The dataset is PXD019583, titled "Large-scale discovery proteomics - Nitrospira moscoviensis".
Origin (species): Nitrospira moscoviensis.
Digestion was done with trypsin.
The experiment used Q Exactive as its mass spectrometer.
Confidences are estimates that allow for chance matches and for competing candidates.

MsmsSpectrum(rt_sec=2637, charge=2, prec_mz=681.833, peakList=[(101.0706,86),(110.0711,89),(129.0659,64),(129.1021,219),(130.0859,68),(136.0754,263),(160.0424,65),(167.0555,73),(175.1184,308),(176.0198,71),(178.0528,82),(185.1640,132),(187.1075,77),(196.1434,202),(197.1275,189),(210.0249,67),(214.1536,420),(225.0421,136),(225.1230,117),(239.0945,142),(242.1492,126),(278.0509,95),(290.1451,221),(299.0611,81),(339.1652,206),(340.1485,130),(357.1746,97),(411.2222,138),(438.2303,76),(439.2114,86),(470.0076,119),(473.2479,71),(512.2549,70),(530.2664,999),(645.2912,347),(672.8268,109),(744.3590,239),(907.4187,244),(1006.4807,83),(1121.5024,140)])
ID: QIDVYVN[Deamidated]GPGSGR - 99%
Mods: deamidation on N7 | Matched intensity: 64% | From protein: Small ribosomal subunit protein uS11 (rpsK, A0A0K2G9W5) | Location: 79-91
Ion assignments: 101.07 a1; 136.08 imm(Y); 175.12 y1; 214.15 a2; 225.12 b2-NH3; 242.15 b2; 339.17 b3-H2O; 340.15 b3-NH3; 357.17 b3; 438.23 b4-H2O; 439.21 b4-NH3; 473.25 y5; 512.25 y6-H2O; 530.27 y6; 645.29 y7; 672.83 precursor-H2O^2; 744.36 y8; 907.42 y9; 1006.48 y10; 1121.50 y11